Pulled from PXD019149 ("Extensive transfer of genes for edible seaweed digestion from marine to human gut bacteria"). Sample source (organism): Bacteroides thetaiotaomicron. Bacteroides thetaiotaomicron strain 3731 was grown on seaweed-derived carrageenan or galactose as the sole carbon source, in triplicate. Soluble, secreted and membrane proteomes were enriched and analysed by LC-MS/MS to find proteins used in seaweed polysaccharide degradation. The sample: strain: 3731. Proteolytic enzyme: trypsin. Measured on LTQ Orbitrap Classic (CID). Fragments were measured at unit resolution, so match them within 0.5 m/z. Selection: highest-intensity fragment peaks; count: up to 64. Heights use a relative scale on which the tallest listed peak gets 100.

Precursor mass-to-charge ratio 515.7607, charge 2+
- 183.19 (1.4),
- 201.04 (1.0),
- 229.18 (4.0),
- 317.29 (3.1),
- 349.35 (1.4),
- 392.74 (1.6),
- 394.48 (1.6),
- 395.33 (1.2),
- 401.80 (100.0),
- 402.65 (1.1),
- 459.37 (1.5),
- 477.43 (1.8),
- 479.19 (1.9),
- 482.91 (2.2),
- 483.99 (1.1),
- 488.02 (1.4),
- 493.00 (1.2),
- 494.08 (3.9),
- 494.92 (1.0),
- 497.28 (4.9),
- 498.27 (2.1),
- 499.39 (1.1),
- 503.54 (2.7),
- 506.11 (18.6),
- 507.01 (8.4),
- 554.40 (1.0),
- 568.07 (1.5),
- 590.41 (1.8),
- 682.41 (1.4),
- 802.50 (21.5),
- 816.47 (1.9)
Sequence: LDPDLQSSR (0.99)
Modifications: none | Elemental formula: C42H71N13O17 | Calculated monoisotopic mass: 1029.5091 Da | Error: -2.2 ppm | Intensity explained: 63% | Backbone bonds with an ion: 2 of 8 | From protein: Peptidase S41 (GAN59_19500, A0A6I0SB21) | Protein's organism: Bacteroides thetaiotaomicron | Observed mass: 1029.507 Da
Assigned peaks: b(2) 229.18, y(7)^2 401.80, b(5) 554.40, y(7) 802.50